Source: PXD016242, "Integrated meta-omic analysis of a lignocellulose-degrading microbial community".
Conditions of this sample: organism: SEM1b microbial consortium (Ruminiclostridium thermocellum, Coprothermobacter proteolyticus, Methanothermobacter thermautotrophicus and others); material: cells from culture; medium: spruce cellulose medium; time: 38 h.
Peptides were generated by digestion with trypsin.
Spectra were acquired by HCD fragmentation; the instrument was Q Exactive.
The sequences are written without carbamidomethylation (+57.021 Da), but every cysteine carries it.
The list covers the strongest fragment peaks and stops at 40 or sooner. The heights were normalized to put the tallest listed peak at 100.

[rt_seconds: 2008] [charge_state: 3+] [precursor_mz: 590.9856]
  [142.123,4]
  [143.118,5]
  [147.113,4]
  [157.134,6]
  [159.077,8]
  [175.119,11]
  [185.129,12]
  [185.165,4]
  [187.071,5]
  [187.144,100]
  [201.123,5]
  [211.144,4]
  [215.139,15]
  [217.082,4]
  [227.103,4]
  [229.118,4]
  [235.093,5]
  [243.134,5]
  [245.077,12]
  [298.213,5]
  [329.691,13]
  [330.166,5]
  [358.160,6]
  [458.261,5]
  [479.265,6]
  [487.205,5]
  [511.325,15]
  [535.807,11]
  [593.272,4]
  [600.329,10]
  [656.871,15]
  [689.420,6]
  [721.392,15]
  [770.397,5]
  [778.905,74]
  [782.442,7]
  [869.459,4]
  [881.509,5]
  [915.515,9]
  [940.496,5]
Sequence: TIDELELAIDNNVRR (confidence 99%)
PTMs: none
Formula: C74H127N23O27
Calculated mass: 1769.9272 Da
Precursor mass error: +4.4 ppm
Matched intensity: 79%
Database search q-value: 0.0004
Protein match: Diaminopimelate decarboxylase (lysA, A3DD89)
Protein's organism: Acetivibrio thermocellus
Neutral mass: 1769.935 Da
Labelled peaks: int. LA-28 157.134 | y1 175.119 | int. LA 185.129 | a2 187.144 | int. ID-28 201.123 | b2 215.139 | int. DE-28 217.082 | int. ID 229.118 | int. EL 243.134 | int. DE 245.077 | int. LAI 298.213 | y5^2 329.691 | b3 330.166 | int. IDE 358.160 | y8^2 479.265 | int. DELE 487.205 | y9^2 535.807 | y10^2 600.329 | y11^2 656.871 | y12^2 721.392 | y13-17^2 770.397 | y13^2 778.905 | y7-17 869.459 | y8-17 940.496